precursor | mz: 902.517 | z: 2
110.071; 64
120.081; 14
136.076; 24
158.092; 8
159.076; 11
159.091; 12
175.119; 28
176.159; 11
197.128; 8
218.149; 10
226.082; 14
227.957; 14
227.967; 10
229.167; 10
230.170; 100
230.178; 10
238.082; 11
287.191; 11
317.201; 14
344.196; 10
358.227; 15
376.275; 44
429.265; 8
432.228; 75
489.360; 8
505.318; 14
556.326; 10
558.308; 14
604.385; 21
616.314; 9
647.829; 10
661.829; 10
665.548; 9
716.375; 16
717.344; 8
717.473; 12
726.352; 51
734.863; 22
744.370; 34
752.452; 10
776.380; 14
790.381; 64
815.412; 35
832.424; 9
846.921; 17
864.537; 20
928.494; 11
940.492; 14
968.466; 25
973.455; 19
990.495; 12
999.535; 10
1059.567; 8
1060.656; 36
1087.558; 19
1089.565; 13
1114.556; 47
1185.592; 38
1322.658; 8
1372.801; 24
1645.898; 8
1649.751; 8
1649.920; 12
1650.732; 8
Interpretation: (tmt)-SDPSQPVFLVEK(tmt)
ID confidence: secure
Other contenders: none in contention
Mods: a TMT 6/10/11-plex tag on the N-terminus and a TMT 6/10/11-plex tag on K12 | Theoretical neutral mass: 1803.0184 Da | Matched intensity: 38% | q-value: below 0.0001 | Organism: Drosophila melanogaster | Neutral mass: 1803.019 Da | Residues whose order the peaks leave open: P3-S4, P6-V7
Peak annotations:
110.071; 64 (none)
120.081; 14 (imm. F)
136.076; 24 (none)
158.092; 8 (none)
159.076; 11 (none)
159.091; 12 (none)
175.119; 28 (none)
176.159; 11 (none)
197.128; 8 (none)
218.149; 10 (none)
226.082; 14 (none)
227.957; 14 (none)
227.967; 10 (none)
229.167; 10 (none)
230.170; 100 (tag ion)
230.178; 10 (none)
238.082; 11 (none)
287.191; 11 (none)
317.201; 14 (b1)
344.196; 10 (internal PVF)
358.227; 15 (none)
376.275; 44 (y1)
429.265; 8 (none)
432.228; 75 (b2)
489.360; 8 (none)
505.318; 14 (y2)
556.326; 10 (none)
558.308; 14 (none)
604.385; 21 (y3)
616.314; 9 (b4)
647.829; 10 (none)
661.829; 10 (none)
665.548; 9 (none)
716.375; 16 (a5)
717.344; 8 (none)
717.473; 12 (y4)
726.352; 51 (none)
734.863; 22 (none)
744.370; 34 (b5)
752.452; 10 (none)
776.380; 14 (none)
790.381; 64 (none)
815.412; 35 (none)
832.424; 9 (none)
846.921; 17 (none)
864.537; 20 (y5)
928.494; 11 (none)
940.492; 14 (b7)
968.466; 25 (none)
973.455; 19 (none)
990.495; 12 (none)
999.535; 10 (none)
1059.567; 8 (a8)
1060.656; 36 (y7)
1087.558; 19 (b8)
1089.565; 13 (none)
1114.556; 47 (none)
1185.592; 38 (none)
1322.658; 8 (none)
1372.801; 24 (y10)
1645.898; 8 (none)
1649.751; 8 (none)
1649.920; 12 (none)
1650.732; 8 (none)

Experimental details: The sample originates from Drosophila melanogaster. Cleaved with trypsin. How were the spectra acquired? On Orbitrap Fusion, using HCD.